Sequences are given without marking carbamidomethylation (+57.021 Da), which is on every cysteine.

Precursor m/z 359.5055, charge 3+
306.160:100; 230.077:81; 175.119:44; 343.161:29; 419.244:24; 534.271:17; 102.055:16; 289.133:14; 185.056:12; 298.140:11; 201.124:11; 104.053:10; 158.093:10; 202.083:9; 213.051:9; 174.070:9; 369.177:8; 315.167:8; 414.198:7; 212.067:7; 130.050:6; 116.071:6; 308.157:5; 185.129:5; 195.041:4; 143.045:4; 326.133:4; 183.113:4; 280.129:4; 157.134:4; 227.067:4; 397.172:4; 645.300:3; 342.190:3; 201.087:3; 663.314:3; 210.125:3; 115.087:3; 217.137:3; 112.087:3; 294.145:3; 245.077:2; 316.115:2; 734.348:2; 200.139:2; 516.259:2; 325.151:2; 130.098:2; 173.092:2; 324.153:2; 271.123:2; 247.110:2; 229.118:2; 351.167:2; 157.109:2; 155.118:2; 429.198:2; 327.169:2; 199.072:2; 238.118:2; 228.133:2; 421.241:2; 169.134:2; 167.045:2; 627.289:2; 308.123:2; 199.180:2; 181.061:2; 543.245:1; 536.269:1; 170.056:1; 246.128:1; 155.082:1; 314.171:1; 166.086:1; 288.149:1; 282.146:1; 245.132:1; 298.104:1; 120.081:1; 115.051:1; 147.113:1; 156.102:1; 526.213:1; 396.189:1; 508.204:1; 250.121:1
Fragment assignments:
E immonium	102.06
M immonium	104.05
R-NH3 immonium	112.09
y1-H2O	157.11
int(LA-CO)	157.13
y1-NH3	158.09
int(AE-CO)	173.09
y1	175.12
int(LA)	185.13
int(NL-CO)	200.14
int(AE)	201.09
int(DI-CO)	201.12
a2	202.08
y3(2+)	210.13
b2-H2O	212.07
b2-NH3	213.05
int(IM-CO)	217.14
int(ED-H2O)	227.07
int(NL)	228.13
int(DI)	229.12
b2	230.08
int(ED)	245.08
int(IM)	245.13
y2-H2O	288.15
y2-NH3	289.13
int(AED-H2O)	298.10
y2	306.16
int(LAE)	314.17
a3	315.17
int(AED)	316.12
b3-H2O	325.15
b3-NH3	326.13
b3	343.16
b4-H2O	396.19
b4-NH3	397.17
b4	414.20
y3	419.24
int(LAED)	429.20
y4-H2O	516.26
b5-NH3	526.21
y4	534.27
b5	543.25
y5-H2O	645.30
y5	663.31
y6	734.35
Call: DNLAEDIMR, near certain
PTMs: none; Formula: C43H73N13O17S; Mass error: -2.0 ppm; Intensity explained: 79%; Bonds covered: 7 of 8; Source protein: Vimentin (VIM, P08670); Taxon: Homo sapiens; Neutral mass: 1075.495 Da

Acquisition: Sample species: Homo sapiens. Sample details: material: cells; extract: HLA class I bound peptides (immunoprecipitation); fraction: SCX fraction 1. Peptides were fragmented with HCD.